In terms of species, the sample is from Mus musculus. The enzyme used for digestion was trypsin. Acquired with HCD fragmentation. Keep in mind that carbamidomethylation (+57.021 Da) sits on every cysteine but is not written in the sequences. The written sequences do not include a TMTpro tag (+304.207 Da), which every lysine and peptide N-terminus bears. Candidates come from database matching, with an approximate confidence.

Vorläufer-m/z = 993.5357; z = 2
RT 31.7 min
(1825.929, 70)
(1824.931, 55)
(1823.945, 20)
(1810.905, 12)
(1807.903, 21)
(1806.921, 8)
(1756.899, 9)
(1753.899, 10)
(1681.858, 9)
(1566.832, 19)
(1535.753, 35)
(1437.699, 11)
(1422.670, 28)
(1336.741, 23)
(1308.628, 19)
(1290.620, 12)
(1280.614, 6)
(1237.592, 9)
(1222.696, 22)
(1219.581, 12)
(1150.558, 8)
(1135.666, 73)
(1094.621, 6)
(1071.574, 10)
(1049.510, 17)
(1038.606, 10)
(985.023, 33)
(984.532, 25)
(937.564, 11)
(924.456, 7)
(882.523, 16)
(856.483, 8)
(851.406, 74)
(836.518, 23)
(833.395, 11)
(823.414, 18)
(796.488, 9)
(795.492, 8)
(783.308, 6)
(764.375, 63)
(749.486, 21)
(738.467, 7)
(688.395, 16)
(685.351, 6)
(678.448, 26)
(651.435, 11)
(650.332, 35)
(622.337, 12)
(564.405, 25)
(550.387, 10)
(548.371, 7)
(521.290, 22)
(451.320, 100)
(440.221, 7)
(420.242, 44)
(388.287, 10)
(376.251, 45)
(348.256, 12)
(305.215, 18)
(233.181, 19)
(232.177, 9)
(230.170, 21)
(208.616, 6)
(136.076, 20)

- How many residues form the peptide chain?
  13 amino acid residues.

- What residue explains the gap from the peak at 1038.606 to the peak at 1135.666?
  The gap comes to 97.060. The residue that fits is proline (P), residue mass 97.053.

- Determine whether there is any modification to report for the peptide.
  Modifications to report: none.

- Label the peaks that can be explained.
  {"y1+": 451.32, "y2+": 564.41, "y3+": 678.45, "y4+": 749.49, "y5+": 836.52, "y6+": 937.56, "y7+": 1038.61, "y8+": 1135.67, "y9+": 1222.70, "y10+": 1336.74, "y12+": 1566.83, "b1+": 420.24, "b2+": 521.29, "b3+": 650.33, "b4+": 764.38, "b5+": 851.41, "b7+": 1049.51, "b8+": 1150.56, "b9+": 1237.59, "b10+": 1308.63, "b11+": 1422.67, "b12+": 1535.75, "b5-H2O+": 833.40, "b9-H2O+": 1219.58, "b10-H2O+": 1290.62, "a3+": 622.34, "a5+": 823.41, "precursor-H2O++": 984.53, "precursor-NH3++": 985.02, "tag ion": 305.22}

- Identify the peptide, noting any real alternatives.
  DTENSPTTSANLK [0.99]

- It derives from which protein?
  Breast carcinoma-amplified sequence 1 homolog (Bcas1, Q80YN3), residues 356 to 368.

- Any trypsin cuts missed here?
  Zero missed sites.